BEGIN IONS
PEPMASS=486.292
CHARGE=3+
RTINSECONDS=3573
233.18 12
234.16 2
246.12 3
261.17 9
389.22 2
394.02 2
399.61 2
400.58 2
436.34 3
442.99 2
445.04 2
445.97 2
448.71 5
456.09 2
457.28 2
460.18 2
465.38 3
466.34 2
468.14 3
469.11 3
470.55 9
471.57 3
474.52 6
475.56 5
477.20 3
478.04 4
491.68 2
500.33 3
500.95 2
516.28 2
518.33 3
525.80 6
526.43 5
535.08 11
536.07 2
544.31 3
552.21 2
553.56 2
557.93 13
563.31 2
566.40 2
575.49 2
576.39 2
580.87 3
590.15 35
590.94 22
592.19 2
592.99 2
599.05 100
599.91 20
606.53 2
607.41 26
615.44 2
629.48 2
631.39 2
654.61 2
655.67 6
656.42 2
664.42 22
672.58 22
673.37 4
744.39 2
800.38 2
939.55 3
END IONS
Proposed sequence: LFQEPLMLKIPK (confidence 99%)
Modified residues: none
Monoisotopic mass: 1455.8523 Da
Share of listed intensity explained: 53%
Taxon: Mus musculus
Observed mass: 1455.854 Da
Residues whose order the peaks leave open: P5-I10, P11-K12
Matched peaks:
mz,ion
233.18,a2
261.17,b2
470.55,y8²⁺
500.33,b4-H2O
518.33,b4
535.08,y9²⁺
590.15,y10-H2O²⁺
599.05,y10²⁺
607.41,b10²⁺
672.58,y11²⁺
939.55,y8

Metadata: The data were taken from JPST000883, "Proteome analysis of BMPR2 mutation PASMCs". The sample was prepared from Mus musculus. Experimental condition: material: pulmonary artery smooth muscle cells; treatment: hypoxia. Cleaved with trypsin. Acquisition was done on Orbitrap Fusion ETD. Expect fragment mass errors of up to 0.5 m/z.